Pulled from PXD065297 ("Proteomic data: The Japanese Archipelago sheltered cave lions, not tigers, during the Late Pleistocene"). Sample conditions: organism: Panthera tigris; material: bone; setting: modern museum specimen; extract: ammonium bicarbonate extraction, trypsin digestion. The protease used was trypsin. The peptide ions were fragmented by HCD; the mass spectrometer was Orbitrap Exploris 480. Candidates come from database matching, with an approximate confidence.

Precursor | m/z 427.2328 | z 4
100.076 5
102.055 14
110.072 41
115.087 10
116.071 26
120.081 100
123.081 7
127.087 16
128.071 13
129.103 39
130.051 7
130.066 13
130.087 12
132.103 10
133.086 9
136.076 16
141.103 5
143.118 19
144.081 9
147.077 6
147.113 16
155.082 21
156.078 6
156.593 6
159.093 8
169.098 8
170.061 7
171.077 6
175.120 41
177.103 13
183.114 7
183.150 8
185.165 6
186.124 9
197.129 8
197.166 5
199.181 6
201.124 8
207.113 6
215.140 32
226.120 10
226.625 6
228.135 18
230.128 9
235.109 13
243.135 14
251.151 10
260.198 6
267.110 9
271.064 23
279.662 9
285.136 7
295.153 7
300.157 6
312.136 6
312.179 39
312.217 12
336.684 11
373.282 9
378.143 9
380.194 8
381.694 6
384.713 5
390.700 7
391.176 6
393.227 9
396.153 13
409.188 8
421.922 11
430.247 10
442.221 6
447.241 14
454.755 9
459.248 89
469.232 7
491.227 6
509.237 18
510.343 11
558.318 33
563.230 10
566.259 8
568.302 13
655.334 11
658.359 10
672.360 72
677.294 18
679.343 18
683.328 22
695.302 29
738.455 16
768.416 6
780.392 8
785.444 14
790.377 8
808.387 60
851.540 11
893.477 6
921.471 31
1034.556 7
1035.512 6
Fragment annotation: 102.055 E immonium | 110.072 H immonium | 120.081 F immonium | 156.593 y2++ | 175.120 y1 | 215.140 a2 | 228.135 int IN | 230.128 y3++ | 243.135 b2 | 251.151 int HL | 267.110 int EH | 279.662 y4++ | 285.136 int FH | 295.153 y2-NH3 | 300.157 int LEG | 312.179 y2 | 336.684 y5++ | 378.143 int EEH-H2O | 380.194 int EHL | 384.713 y6-NH3++ | 393.227 y6++ | 396.153 int EEH | 442.221 y3-NH3 | 459.248 y3 | 491.227 b4-H2O | 509.237 b4 | 558.318 y4 | 655.334 y5-NH3 | 672.360 y5 | 768.416 y6-NH3 | 780.392 a7 | 785.444 y6 | 790.377 b7-H2O | 808.387 b7 | 893.477 a8 | 921.471 b8 | 1034.556 b9
Ranking:
  LEEHLEGIINVFHR - 0.99
Mods: none; Molecular formula: C77H120N22O22; Error: +4.3 ppm; Matched intensity: 53%; Backbone bonds with an ion: 9 of 13; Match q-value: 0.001; Stretches of unproven order: L1-E2, E3-H4, L5-G7